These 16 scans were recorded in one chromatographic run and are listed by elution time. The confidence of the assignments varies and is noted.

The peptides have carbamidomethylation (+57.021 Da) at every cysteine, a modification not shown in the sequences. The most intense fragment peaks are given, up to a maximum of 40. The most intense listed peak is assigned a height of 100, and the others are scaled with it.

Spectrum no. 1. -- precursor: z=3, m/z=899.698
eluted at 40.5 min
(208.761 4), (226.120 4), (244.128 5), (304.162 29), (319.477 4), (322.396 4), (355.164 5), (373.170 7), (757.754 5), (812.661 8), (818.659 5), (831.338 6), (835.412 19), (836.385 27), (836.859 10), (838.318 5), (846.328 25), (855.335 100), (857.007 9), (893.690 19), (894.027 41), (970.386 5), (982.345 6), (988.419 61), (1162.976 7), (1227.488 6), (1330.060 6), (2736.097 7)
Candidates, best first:
* KDEPTQSSDPGSQPNSEEQAGGEER with a calcium ion in place of two protons (+37.947 Da) (unlocalised) (prob. 0.40)
* anything else (prob. 0.60)
Interpreted peaks: {"226.120": "b2-18", "244.128": "b2", "304.162": "y2", "355.164": "b3-18", "373.170": "b3", "818.659": "y23^3+", "846.328": "y16-18^2+", "855.335": "y16^2+", "893.690": "precursor-18^3+", "894.027": "precursor-17^3+", "988.419": "b9", "1162.976": "y22^2+", "1227.488": "y23^2+"}

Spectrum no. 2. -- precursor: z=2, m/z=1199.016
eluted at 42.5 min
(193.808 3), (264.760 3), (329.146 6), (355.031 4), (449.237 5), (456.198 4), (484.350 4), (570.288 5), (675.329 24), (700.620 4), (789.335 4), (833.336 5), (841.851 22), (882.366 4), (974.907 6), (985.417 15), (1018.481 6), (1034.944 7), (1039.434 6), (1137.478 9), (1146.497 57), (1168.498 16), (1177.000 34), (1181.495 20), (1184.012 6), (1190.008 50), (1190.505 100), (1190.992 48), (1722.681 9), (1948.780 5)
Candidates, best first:
* AQEVTADNNQQAASGAQPEQSKS with a calcium ion in place of two protons (+37.947 Da); the site is not settled (prob. 0.40)
* anything else (prob. 0.60)
Interpreted peaks: {"329.146": "b3", "449.237": "y4", "570.288": "internal-PEQSK", "675.329": "y6", "985.417": "y19^2+", "1018.481": "y10", "1034.944": "y20^2+", "1137.478": "b22-18^2+", "1146.497": "b22^2+", "1190.008": "precursor-18^2+", "1190.505": "precursor-17^2+", "1722.681": "b17", "1948.780": "b19"}

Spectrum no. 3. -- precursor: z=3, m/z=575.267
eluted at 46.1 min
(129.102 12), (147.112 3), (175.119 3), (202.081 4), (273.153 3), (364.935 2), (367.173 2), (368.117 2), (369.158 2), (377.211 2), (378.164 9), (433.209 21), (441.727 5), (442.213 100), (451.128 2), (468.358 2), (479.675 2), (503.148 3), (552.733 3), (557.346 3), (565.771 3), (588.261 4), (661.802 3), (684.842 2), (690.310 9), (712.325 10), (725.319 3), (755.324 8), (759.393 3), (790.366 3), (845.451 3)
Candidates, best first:
* SGGVTFAARPQDHSQK, carrying a calcium ion in place of two protons (+37.947 Da) at an undetermined site (prob. 0.40)
* anything else (prob. 0.60)
Interpreted peaks: {"129.102": "y1-18", "147.112": "y1", "202.081": "b3", "588.261": "y10^2+", "661.802": "y11^2+", "712.325": "y12^2+", "725.319": "b14^2+", "790.366": "y14^2+"}

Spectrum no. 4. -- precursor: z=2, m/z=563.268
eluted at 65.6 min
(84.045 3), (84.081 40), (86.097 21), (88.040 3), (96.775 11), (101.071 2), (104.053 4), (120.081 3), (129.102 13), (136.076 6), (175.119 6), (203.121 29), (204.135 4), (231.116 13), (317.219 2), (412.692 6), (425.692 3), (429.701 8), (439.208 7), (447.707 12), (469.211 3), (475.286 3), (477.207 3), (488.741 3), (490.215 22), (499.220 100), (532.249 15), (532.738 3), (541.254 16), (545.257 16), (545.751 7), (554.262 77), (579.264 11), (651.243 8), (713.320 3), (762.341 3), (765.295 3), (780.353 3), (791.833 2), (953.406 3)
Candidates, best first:
* MVAPVDGTIGK, carrying a calcium ion in place of two protons (+37.947 Da) at an undetermined site (prob. 0.50)
* anything else (prob. 0.50)
Interpreted peaks: {"84.081": "imm K-17", "86.097": "imm L/I", "104.053": "imm M", "129.102": "y1-18", "203.121": "a2", "204.135": "y2", "231.116": "b2", "317.219": "y3", "412.692": "y8^2+", "439.208": "y9-18^2+", "475.286": "y5", "488.741": "y10-18^2+", "554.262": "precursor-18^2+", "651.243": "b6"}

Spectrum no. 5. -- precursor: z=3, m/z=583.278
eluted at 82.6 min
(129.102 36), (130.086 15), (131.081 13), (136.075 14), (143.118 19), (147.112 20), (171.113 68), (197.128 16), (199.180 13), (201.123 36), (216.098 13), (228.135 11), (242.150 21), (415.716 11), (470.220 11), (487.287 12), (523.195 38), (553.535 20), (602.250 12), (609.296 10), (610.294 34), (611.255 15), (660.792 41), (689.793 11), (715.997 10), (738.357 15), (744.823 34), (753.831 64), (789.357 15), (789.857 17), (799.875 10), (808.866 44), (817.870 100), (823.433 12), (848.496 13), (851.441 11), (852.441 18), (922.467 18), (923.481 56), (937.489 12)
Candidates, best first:
* LGASVVGFSDSANTSLGK with a calcium ion in place of two protons (+37.947 Da); the site is not settled (prob. 0.40)
* anything else (prob. 0.60)
Interpreted peaks: {"129.102": "y1-18", "130.086": "y1-17", "143.118": "a2", "147.112": "y1", "171.113": "b2", "201.123": "internal-SL", "216.098": "internal-NT", "242.150": "b3", "487.287": "y5-18", "602.250": "y12-18^2+", "611.255": "y12^2+", "660.792": "y13^2+", "789.357": "y16^2+", "789.857": "y16^2+ 13C", "808.866": "y17-18^2+", "817.870": "y17^2+"}

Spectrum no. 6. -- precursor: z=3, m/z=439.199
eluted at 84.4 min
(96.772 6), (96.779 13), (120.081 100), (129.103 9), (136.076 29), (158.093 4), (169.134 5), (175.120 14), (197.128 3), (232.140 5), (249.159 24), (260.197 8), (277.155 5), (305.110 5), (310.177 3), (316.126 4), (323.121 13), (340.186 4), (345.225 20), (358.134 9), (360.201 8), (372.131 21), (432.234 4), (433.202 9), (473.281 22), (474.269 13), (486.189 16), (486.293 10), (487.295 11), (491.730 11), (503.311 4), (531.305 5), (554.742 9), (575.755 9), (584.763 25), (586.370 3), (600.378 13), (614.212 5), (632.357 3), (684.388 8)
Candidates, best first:
* FGEIEEVELGR plus a calcium ion in place of two protons (+37.947 Da), site not determined (prob. 0.90)
Protein: Dihydrolipoyllysine-residue acetyltransferase component of pyruvate dehydrogenase complex (aceF, P06959)
Interpreted peaks: {"120.081": "imm F", "158.093": "y1-17", "175.120": "y1", "232.140": "y2", "316.126": "b3-18", "345.225": "y3", "433.202": "precursor-18^3+", "474.269": "y4", "491.730": "y8^2+", "575.755": "y10-18^2+", "584.763": "y10^2+"}

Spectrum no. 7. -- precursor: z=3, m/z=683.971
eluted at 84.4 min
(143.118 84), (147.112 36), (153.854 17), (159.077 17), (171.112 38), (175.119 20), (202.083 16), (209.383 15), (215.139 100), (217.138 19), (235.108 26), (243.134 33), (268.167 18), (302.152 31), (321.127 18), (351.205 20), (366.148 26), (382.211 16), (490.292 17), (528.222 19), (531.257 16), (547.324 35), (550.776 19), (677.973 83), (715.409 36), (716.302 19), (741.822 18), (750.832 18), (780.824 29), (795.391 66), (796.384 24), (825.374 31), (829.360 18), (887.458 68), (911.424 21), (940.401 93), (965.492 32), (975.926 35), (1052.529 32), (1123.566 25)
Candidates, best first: unidentified

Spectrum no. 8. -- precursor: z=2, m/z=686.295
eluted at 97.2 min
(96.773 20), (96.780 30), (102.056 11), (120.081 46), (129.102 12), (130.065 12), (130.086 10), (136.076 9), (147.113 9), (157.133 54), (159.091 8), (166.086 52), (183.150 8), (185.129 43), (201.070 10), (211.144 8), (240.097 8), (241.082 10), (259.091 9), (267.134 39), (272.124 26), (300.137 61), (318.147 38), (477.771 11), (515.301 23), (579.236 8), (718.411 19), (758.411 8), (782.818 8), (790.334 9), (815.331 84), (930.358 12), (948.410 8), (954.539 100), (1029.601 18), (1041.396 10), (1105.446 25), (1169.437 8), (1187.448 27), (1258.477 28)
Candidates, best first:
* IAEQDPNWETF with a sodium ion in place of a proton (+21.982 Da) (unlocalised) (prob. 0.90)
Protein: Methyl-accepting chemotaxis protein II (tar, P07017)
Interpreted peaks: {"102.056": "imm E", "120.081": "imm F", "157.133": "a2", "159.091": "imm W", "166.086": "y1", "185.129": "b2", "267.134": "y2", "579.236": "b5", "790.334": "b7", "930.358": "y7", "1041.396": "y8-17", "1105.446": "b9", "1169.437": "y9-18", "1187.448": "y9", "1258.477": "y10"}

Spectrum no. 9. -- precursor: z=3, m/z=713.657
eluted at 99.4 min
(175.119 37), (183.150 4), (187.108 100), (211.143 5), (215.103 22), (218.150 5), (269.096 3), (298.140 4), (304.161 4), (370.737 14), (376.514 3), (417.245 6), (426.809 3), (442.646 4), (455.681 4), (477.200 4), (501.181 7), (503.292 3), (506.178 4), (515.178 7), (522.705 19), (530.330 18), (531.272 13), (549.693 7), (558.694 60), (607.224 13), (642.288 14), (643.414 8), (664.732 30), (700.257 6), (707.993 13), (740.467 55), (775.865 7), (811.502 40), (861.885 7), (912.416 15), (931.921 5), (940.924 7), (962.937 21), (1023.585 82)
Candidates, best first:
* DVTTGDTLCDPDAPIILER and a calcium ion in place of two protons (+37.947 Da), position not fixed by the fragments (prob. 0.90)
Protein: Elongation factor G (fusA, P0A6N0)
Interpreted peaks: {"175.119": "y1", "183.150": "internal-PI-28", "187.108": "a2", "211.143": "internal-PI", "215.103": "b2", "298.140": "b3-18", "304.161": "y2", "370.737": "y6^2+", "417.245": "y3", "503.292": "y9-18^2+", "530.330": "y4", "642.288": "y17^3+", "643.414": "y5", "740.467": "y6", "775.865": "y13^2+", "811.502": "y7", "861.885": "y15^2+", "912.416": "y16^2+", "962.937": "y17^2+", "1023.585": "y9"}

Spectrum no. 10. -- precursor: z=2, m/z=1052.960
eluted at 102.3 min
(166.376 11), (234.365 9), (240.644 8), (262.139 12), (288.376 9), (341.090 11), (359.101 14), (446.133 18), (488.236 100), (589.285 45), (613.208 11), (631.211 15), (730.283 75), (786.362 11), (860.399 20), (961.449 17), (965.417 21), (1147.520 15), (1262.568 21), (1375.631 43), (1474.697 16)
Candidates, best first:
* CSQ(-nh3)SGQVLDWTGDVTPEDK (prob. 0.75)
* anything else (prob. 0.25)
Interpreted peaks: {"262.139": "y2", "341.090": "b3-18", "359.101": "b3", "446.133": "b4", "488.236": "y4", "589.285": "y5", "613.208": "b6-18", "631.211": "b6", "730.283": "b7", "786.362": "y7-17", "860.399": "y8", "961.449": "y9", "1147.520": "y10", "1262.568": "y11", "1375.631": "y12", "1474.697": "y13"}

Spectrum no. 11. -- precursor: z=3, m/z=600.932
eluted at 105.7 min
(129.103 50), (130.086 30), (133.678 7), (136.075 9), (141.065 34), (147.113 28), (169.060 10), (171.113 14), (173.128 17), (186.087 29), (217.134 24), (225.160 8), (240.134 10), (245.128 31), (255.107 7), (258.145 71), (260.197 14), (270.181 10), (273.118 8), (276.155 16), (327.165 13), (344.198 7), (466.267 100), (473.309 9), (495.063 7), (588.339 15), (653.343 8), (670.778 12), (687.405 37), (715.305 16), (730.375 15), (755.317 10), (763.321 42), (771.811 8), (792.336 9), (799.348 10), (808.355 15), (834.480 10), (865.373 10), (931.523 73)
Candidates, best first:
* ANSVDTVMGPLTWDEK and a calcium ion in place of two protons (+37.947 Da), position not fixed by the fragments (prob. 0.40)
* anything else (prob. 0.60)
Interpreted peaks: {"129.103": "y1-18", "130.086": "y1-17", "147.113": "y1", "169.060": "b2-17", "186.087": "b2", "255.107": "b3-18", "258.145": "y2-18", "273.118": "b3", "276.155": "y2", "715.305": "y12^2+", "799.348": "y14-18^2+", "808.355": "y14^2+", "865.373": "y15^2+"}

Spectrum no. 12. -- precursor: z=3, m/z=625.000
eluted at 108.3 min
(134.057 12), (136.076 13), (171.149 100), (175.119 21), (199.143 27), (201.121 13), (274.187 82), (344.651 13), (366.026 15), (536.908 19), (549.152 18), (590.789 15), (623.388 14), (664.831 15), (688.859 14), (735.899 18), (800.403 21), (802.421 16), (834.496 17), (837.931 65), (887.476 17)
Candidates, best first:
* VVADIAGVPAQINIAEVR + a calcium ion in place of two protons (+37.947 Da) (site open) (prob. 0.30)
* anything else (prob. 0.70)
Interpreted peaks: {"171.149": "a2", "175.119": "y1", "199.143": "b2", "274.187": "y2", "802.421": "y15^2+", "837.931": "y16^2+", "887.476": "y17^2+"}

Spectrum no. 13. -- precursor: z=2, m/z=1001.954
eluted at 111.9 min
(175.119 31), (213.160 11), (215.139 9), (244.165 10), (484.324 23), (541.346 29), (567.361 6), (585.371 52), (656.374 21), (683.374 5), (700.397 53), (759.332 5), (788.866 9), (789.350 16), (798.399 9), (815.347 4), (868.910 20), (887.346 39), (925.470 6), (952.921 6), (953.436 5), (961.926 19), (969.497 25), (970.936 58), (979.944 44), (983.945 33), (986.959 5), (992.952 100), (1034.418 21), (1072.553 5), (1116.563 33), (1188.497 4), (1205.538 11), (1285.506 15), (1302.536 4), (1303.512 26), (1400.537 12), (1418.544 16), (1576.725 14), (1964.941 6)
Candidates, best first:
* ELLSQYDFPGDDTPIVR, carrying a calcium ion in place of two protons (+37.947 Da) at an undetermined site (prob. 0.40)
* anything else (prob. 0.60)
Interpreted peaks: {"175.119": "y1", "213.160": "internal-IV", "215.139": "a2", "484.324": "y4", "567.361": "y5-18", "585.371": "y5", "683.374": "y6-17", "700.397": "y6", "798.399": "y7-17", "815.347": "y14-18^2+", "887.346": "b7", "969.497": "y9", "992.952": "precursor-18^2+", "1034.418": "b8", "1116.563": "y10", "1188.497": "b10", "1285.506": "b11-18", "1303.512": "b11", "1400.537": "b12-18", "1418.544": "b12"}

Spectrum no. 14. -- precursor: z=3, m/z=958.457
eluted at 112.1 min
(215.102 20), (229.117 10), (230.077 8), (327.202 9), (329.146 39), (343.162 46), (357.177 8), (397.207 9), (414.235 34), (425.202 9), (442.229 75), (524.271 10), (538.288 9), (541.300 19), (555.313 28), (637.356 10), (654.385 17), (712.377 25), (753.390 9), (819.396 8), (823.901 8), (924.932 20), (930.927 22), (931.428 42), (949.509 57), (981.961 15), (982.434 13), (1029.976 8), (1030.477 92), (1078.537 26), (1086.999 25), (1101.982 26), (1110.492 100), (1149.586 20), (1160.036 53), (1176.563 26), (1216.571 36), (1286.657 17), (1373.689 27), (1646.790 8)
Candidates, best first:
* IDNVLVCPNSN(deam)CISHAEPVSSSFAVR (prob. 0.90)
* IDNVLVCPN(deam)SNCISHAEPVSSSFAVR (prob. 0.05)
Same sequence; the site is what is uncertain.
Molecular formula: C121H193N35O42S2
Calculated monoisotopic mass: 2872.3484 Da
Protein: Aspartate carbamoyltransferase regulatory chain (pyrI, P0A7F5)
Interpreted peaks under the best match: {"229.117": "b2", "230.077": "internal-DN", "327.202": "internal-NVL", "329.146": "internal-DNV", "343.162": "b3", "397.207": "internal-AEPV", "414.235": "a4", "425.202": "b4-17", "442.229": "b4", "538.288": "b5-17", "555.313": "b5", "637.356": "b6-17", "654.385": "b6", "753.390": "y7", "823.901": "y15^2+", "924.932": "y17^2+", "949.509": "y9", "981.961": "y18^2+", "1030.477": "y19^2+", "1078.537": "y10", "1101.982": "y20-17^2+", "1110.492": "y20^2+", "1149.586": "y11", "1160.036": "y21^2+", "1216.571": "y22^2+", "1286.657": "y12", "1373.689": "y13", "1646.790": "y15"}

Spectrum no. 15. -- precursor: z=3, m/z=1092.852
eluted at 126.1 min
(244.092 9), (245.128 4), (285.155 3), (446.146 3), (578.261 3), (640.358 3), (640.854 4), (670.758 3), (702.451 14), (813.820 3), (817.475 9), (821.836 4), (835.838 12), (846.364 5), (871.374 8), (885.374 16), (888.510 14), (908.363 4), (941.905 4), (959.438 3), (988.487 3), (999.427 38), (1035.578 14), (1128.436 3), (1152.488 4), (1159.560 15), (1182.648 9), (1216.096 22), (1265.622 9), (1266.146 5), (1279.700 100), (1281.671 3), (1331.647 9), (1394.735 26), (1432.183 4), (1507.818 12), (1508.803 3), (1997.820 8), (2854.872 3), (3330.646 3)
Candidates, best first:
* GINESDMVLMPDASTAVIDPFFADSTLIIR plus a calcium ion in place of two protons (+37.947 Da), site not determined (prob. 0.40)
* anything else (prob. 0.60)
Interpreted peaks: {"244.092": "internal-NE", "245.128": "internal-PF", "285.155": "b3", "578.261": "internal-PFFAD", "640.358": "y11^2+", "640.854": "y11^2+ 13C", "702.451": "y6", "817.475": "y7", "846.364": "b8", "888.510": "y8", "959.438": "b9", "1035.578": "y9", "1159.560": "y21^2+", "1182.648": "y10", "1216.096": "y22^2+", "1265.622": "y23^2+", "1279.700": "y11", "1394.735": "y12", "1432.183": "y26^2+", "1507.818": "y13", "1997.820": "b19"}

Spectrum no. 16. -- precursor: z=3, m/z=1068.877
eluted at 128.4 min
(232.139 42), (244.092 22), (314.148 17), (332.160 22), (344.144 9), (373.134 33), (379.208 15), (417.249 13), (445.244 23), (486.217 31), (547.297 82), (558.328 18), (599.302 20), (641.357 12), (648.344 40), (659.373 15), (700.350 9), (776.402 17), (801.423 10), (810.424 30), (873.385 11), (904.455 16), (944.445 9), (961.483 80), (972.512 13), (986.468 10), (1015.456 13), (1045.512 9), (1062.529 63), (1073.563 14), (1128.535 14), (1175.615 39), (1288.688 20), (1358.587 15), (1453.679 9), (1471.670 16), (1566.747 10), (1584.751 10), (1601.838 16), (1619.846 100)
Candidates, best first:
* DQELLTEDALDDLIPSFLLTGQQTPAFGR selected as M+1 (prob. 0.99)
Molecular formula: C142H223N35O49
Calculated monoisotopic mass: 3202.6034 Da
Protein: Protein SopB (sopB, P62559)
Interpreted peaks: {"232.139": "y2", "244.092": "b2", "314.148": "internal-PSF-18", "332.160": "internal-PSF", "344.144": "internal-LDD", "373.134": "b3", "379.208": "y3", "445.244": "internal-IPSF", "486.217": "b4", "547.297": "y5", "558.328": "internal-PSFLL", "599.302": "b5", "648.344": "y6", "659.373": "internal-PSFLLT", "700.350": "b6", "776.402": "y7", "801.423": "y15-18^2+", "810.424": "y15^2+", "904.455": "y8", "944.445": "y9-17", "961.483": "y9", "972.512": "y18-17^2+", "1015.456": "b9", "1045.512": "y10-17", "1062.529": "y10", "1128.535": "b10", "1175.615": "y11", "1288.688": "y12", "1358.587": "b12", "1453.679": "b13-18", "1471.670": "b13", "1566.747": "b14-18", "1584.751": "b14", "1601.838": "y15-18", "1619.846": "y15"}

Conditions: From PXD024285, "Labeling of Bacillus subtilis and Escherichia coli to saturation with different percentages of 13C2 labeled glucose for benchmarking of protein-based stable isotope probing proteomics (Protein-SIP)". Species listed for the study: Escherichia coli and Bacillus subtilis subsp. subtilis 6051-HGW. Benchmark for protein-based stable isotope probing: Escherichia coli and Bacillus subtilis pure cultures were grown to saturation labeling with glucose in which 0 to 10% was replaced by single-carbon labeled 13C2 glucose (eight levels, triplicate cultures). Proteomes were measured to test algorithms estimating 13C content of peptides. Recorded for this sample: strain: K12; material: cells; medium: M9 minimal medium with glucose; treatment: glucose-2-13C labeling; dose: 0% 13C2 glucose (natural abundance). Digestion of the proteins employed trypsin. Recorded with HCD fragmentation (instrument: Q Exactive Plus).